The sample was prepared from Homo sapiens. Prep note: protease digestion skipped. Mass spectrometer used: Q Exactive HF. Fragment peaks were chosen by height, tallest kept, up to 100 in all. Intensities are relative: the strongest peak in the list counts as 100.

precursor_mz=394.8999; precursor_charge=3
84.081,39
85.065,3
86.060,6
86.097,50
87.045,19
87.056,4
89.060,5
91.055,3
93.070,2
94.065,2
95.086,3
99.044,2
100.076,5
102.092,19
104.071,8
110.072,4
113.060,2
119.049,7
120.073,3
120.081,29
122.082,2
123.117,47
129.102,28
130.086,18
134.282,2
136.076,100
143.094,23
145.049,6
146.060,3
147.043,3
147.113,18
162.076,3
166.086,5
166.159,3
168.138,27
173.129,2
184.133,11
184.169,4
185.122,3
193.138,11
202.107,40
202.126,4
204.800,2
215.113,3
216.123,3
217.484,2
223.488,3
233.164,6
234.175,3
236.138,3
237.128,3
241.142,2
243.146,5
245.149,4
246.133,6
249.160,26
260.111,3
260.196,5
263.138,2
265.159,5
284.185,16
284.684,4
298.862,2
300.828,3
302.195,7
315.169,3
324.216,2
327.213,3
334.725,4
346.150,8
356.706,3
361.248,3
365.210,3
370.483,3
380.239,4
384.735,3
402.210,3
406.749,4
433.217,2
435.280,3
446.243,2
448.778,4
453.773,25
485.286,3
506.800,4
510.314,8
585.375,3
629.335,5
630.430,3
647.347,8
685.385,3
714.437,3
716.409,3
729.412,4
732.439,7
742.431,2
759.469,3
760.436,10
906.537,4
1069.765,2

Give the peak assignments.
y_1 +K = 147.113 | y_2 +L = 260.196 | y_3 +T = 361.248 | y_5 +RL = 630.430 | y_6 +E = 759.469 | y_6²⁺ = 380.239 | y_7 +F = 906.537 | y_7²⁺ = 453.773 | y_8²⁺ +L = 510.314 | y_1-H2O = 129.102 | y_1-NH3 = 130.086 | a_2 = 249.160 | FER internal = 433.217 | imm K-NH3 = 84.081 | imm L/I = 86.097 | imm F = 120.081 | imm Y = 136.076

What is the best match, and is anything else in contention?
YLFERLTLK
Assignment confidence: confident, 99%
Lower-ranked matches: none

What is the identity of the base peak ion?
The peak at m/z 136.076 is the ion imm Y, which here means the immonium ion of tyrosine.

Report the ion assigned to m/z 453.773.
mz=453.773; ion=y_7²⁺; description=the last 7 residues (FERLTLK), charge 2+

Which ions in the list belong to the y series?
y1, y2, y3, y5, y6, y7 and y8.